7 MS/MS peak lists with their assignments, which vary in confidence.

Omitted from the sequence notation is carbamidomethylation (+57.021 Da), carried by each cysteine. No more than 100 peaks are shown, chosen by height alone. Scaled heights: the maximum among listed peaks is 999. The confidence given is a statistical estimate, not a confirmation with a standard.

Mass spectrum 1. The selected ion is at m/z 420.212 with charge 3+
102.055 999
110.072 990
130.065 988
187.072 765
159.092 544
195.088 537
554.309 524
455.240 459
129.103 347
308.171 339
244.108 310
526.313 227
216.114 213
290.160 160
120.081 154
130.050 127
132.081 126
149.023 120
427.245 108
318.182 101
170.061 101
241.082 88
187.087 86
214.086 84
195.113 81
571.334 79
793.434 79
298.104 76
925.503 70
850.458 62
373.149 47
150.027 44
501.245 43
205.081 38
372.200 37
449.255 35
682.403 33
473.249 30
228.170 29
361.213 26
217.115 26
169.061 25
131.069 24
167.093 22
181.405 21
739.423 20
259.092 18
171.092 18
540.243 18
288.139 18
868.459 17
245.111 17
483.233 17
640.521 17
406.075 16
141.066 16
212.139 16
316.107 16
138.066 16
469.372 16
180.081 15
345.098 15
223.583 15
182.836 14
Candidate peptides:
1. HGLFVKGWEEG	secure
Modified residues: none | Protein's organism: Nitrososphaera viennensis | Neutral mass: 1257.614 Da
Marked peaks: 102.055 = imm E, 110.072 = imm H, 187.072 = y2-H2O, 159.092 = imm W, 195.088 = b2, 554.309 = b5, 455.240 = b4, 308.171 = b3, 244.108 = int. GW, 526.313 = a5, 216.114 = int. GW-CO, 290.160 = b3-H2O, 120.081 = imm F, 427.245 = a4, 318.182 = int. GLF, 241.082 = int. EE-H2O, 925.503 = b8, 373.149 = int. GWE, 501.245 = int. KGWE, 205.081 = y2, 372.200 = int. KGW, 682.403 = b6, 228.170 = int. VK, 361.213 = b7-H2O(2+), 217.115 = int. GW-CO 13C, 167.093 = a2, 739.423 = b7, 259.092 = int. EE, 245.111 = int. GW 13C

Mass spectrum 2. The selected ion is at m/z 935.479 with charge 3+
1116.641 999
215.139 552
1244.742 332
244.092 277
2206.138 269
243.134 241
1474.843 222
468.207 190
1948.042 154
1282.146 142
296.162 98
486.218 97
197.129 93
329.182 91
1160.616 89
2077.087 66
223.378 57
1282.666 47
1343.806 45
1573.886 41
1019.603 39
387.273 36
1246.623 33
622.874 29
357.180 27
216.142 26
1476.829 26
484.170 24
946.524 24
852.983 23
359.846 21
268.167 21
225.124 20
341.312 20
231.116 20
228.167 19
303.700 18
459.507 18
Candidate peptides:
1. EIAGDIEEGADMVMVKPGLAYLDLVR	secure
Modified residues: none | Protein's organism: Nitrososphaera viennensis | Neutral mass: 2803.415 Da
Marked peaks: 1116.641 = y10, 215.139 = a2, 1244.742 = y11, 244.092 = int. AGD, 2206.138 = y20, 243.134 = b2, 1474.843 = y13, 468.207 = b5-H2O, 1948.042 = y18, 296.162 = b3-H2O, 486.218 = b5, 2077.087 = y19, 1343.806 = y12, 1019.603 = y9, 387.273 = y3, 622.874 = y11(2+), 357.180 = int. IAGD, 216.142 = a2 13C, 852.983 = y15(2+), 268.167 = int. PGL, 225.124 = b2-H2O, 231.116 = int. MV

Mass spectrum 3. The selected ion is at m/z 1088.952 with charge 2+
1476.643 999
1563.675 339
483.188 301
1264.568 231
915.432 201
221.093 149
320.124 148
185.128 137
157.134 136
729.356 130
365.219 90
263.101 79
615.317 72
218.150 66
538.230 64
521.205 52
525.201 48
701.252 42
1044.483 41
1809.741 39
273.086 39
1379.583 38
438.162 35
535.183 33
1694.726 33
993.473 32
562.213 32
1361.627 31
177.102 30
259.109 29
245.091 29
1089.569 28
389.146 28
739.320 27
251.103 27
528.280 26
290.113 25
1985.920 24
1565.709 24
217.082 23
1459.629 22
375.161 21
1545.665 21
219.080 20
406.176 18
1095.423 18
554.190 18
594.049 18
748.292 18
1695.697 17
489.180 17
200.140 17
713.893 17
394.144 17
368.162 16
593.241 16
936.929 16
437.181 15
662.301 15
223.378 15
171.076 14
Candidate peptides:
1. YGFDMSPDGYEWNSYFAK	secure
Modified residues: none | Protein's organism: Nitrososphaera viennensis | Neutral mass: 2175.889 Da
Marked peaks: 1476.643 = y12, 1563.675 = y13, 483.188 = b4, 1264.568 = y10, 915.432 = y7, 221.093 = b2, 320.124 = int. GFD, 729.356 = y6, 365.219 = y3, 263.101 = int. FD, 615.317 = y5, 218.150 = y2, 701.252 = b6, 1044.483 = y8, 1809.741 = y15, 1379.583 = y11, 1694.726 = y14, 562.213 = int. PDGYE, 251.103 = int. SY, 528.280 = y4, 1459.629 = y12-NH3, 1545.665 = y13-H2O, 219.080 = int. MS, 748.292 = int. PDGYEW, 200.140 = y2-H2O, 394.144 = int. FDM, 368.162 = b3

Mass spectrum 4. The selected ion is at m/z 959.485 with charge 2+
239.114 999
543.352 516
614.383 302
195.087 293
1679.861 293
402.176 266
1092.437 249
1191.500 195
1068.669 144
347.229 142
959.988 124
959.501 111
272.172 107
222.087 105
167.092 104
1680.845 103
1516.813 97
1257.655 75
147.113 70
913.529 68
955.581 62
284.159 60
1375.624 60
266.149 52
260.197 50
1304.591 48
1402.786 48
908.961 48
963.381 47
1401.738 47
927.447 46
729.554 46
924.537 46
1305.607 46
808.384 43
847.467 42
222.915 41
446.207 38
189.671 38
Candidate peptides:
1. THYDDSMLEVIAPVSIK	secure
Modified residues: none | Protein's organism: Nitrososphaera viennensis | Neutral mass: 1916.955 Da
Marked peaks: 239.114 = b2, 543.352 = y5, 614.383 = y6, 1679.861 = y15, 402.176 = b3, 1092.437 = b9, 1191.500 = b10, 1068.669 = y10, 347.229 = y3, 1516.813 = y14, 147.113 = y1, 955.581 = y9, 284.159 = int. PVS, 1375.624 = b12, 266.149 = int. PVS-H2O, 260.197 = y2, 1304.591 = b11, 908.961 = y16(2+), 963.381 = b8

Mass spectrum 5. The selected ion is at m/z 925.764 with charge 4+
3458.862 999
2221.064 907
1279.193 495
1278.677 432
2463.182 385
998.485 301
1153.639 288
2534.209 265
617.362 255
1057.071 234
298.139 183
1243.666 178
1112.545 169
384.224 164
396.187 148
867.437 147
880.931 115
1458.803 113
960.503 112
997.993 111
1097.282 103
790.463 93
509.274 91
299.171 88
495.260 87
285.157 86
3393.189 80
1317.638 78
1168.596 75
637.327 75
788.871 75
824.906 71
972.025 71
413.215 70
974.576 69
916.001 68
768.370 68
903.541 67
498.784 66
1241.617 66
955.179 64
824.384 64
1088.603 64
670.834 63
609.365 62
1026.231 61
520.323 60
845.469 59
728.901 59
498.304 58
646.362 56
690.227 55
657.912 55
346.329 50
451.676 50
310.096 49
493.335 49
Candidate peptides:
1. LQGNLVVLGHLAGDSLGLNALADKLEKDLDLETVR	probable
Modified residues: none | Protein's organism: Nitrososphaera viennensis | Neutral mass: 3699.027 Da
Marked peaks: 3458.862 = y33, 1278.677 = y24(2+), 1153.639 = y33(3+), 617.362 = y5, 1057.071 = y19(2+), 384.224 = int. GNLV, 396.187 = b4-NH3, 1458.803 = y12, 960.503 = y8, 509.274 = b5-NH3, 299.171 = b3, 285.157 = int. GNL, 972.025 = b20(2+), 413.215 = b4, 955.179 = y27(3+), 1088.603 = y9, 845.469 = y7, 728.901 = b15-H2O(2+)

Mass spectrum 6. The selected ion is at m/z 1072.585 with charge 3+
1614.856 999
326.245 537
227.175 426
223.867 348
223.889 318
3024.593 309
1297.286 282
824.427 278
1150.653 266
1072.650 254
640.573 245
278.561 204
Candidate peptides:
1. LLVYPYAHLSSDLAAPDVAAGIVKAVESFAK	uncertain
Neutral mass: 3214.733 Da
Marked peaks: 1614.856 = b15, 326.245 = b3, 227.175 = b2

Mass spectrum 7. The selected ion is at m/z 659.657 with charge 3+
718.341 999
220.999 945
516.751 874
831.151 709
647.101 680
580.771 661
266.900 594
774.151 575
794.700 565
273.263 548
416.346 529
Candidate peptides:
1. HRYIGEFEQVDDGRAGK	uncertain
Neutral mass: 1975.949 Da
Marked peaks: 718.341 = y7, 516.751 = b8(2+), 580.771 = b9(2+)

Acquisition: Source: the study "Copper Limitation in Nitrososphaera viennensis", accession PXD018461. The biological source of the sample is Nitrososphaera viennensis EN76. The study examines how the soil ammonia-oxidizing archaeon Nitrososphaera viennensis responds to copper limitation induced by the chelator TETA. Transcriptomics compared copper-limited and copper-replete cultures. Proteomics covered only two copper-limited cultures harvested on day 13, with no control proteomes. Biomass filtered, bead-beating lysis, TRIzol protein extraction, methanol/acetone wash, in-solution Lys-C/trypsin digestion, desalting; 0.5 µg peptides on EASY-Spray C18, label-free DDA HCD on Q Exactive Plus. Digest: trypsin. Recorded on Q Exactive Plus. Charge deconvolution was applied to those fragments whose charge was readable.